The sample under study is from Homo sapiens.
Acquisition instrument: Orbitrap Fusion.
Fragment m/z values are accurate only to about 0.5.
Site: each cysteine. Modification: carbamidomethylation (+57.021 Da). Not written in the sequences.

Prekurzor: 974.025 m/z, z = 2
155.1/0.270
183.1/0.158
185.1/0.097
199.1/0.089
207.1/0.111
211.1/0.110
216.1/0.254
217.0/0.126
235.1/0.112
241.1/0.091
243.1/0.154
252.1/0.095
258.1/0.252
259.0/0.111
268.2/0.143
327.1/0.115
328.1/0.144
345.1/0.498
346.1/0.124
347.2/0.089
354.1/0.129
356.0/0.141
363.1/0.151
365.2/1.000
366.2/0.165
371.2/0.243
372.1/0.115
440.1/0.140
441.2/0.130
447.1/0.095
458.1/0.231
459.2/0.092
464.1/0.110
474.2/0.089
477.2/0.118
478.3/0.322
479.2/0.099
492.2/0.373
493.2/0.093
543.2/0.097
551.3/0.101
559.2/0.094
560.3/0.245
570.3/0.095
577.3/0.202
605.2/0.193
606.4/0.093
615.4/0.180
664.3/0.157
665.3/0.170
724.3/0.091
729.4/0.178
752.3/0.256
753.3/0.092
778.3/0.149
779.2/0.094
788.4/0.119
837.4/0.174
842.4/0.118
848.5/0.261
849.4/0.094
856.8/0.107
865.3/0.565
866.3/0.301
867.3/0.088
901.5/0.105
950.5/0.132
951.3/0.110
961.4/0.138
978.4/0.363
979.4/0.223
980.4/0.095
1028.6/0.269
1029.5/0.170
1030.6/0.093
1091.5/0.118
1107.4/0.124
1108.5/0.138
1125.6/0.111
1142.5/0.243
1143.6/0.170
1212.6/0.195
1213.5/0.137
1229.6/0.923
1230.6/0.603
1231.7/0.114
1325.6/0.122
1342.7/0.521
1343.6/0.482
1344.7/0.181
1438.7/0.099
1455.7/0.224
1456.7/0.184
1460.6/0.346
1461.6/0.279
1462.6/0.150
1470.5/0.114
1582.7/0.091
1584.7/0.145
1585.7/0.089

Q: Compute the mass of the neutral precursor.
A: By the relation M = (m/z − 1.00728) × 2, M is 1946.035 Da.

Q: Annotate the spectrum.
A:
ion	m/z
y1	155.1
y2	268.2
y3	365.2
y4	478.3
y5	615.4
y6	729.4
y7	842.4
y9	1028.6
y10	1142.5
y11	1229.6
y12	1342.7
y13	1455.7
b2	235.1
b3	363.1
b4	492.2
b5	605.2
b14	1582.7
y10-17	1125.6
y11-17	1212.6
y12-17	1325.6
b3-18	345.1
b4-18	474.2
b7-17	788.4
b8-18	901.5
a2	207.1
a4	464.1
a5	577.3
y3 M+1	366.2
y4 M+1	479.2
b4 M+1	493.2
b5 M+1	606.4
y9 M+1	1029.5
y10 M+1	1143.6
y11-17 M+1	1213.5
y11 M+1	1230.6
y12 M+1	1343.6
y13 M+1	1456.7

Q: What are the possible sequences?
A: FSQELLSNGELNHLPLK[Label:13C(6)15N(2)], 99%

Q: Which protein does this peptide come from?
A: Nucleolar transcription factor 1 (UBTF, P17480), residues 578 to 594.

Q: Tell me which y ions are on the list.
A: y1, y2, y3, y4, y5, y6, y7, y9, y10, y11, y12 and y13.

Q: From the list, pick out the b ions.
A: b2, b3, b4, b5 and b14.

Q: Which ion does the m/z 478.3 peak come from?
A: The identity of the m/z 478.3 peak is y4: the last 4 residues (LPLK), charge 1+.